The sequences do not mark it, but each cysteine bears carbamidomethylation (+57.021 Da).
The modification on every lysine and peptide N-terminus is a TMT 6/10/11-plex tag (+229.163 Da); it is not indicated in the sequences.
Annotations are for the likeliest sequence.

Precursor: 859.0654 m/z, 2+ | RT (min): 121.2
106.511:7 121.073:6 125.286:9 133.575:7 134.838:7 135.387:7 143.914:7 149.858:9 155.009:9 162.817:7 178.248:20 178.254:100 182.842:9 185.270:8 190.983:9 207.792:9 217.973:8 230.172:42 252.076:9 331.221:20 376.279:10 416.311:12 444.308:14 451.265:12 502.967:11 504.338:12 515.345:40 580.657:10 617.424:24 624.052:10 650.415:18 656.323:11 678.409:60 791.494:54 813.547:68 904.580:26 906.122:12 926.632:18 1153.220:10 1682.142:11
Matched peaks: cleaved tag at 230.17, b1 at 331.22, y1 at 376.28, a2 at 416.31, b2 at 444.31, y2 at 504.34, b3 at 515.35, y3 at 617.42, a4 at 650.42, b4 at 678.41, b5 at 791.49, y5 at 813.55, b6 at 904.58, y6 at 926.63
Leading candidate: TLAYLLPVLQK [high]
Elemental formula: C77[13C]8H143N15[15N]2O19; Calculated monoisotopic mass: 1716.0955 Da; Mass error: +12.1 ppm; Explained intensity: 56%; Bond coverage: 9 of 10; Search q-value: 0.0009; Protein match: DEAD/DEAH box helicase domain protein (Dhaf_2927, B8FYM7); Position in protein: 59-69; Protein's organism: Desulfitobacterium hafniense

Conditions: In terms of species, the sample is from Desulfitobacterium hafniense DCB-2. Digestion was done with trypsin. Which instrument and fragmentation? Orbitrap Fusion Lumos and HCD.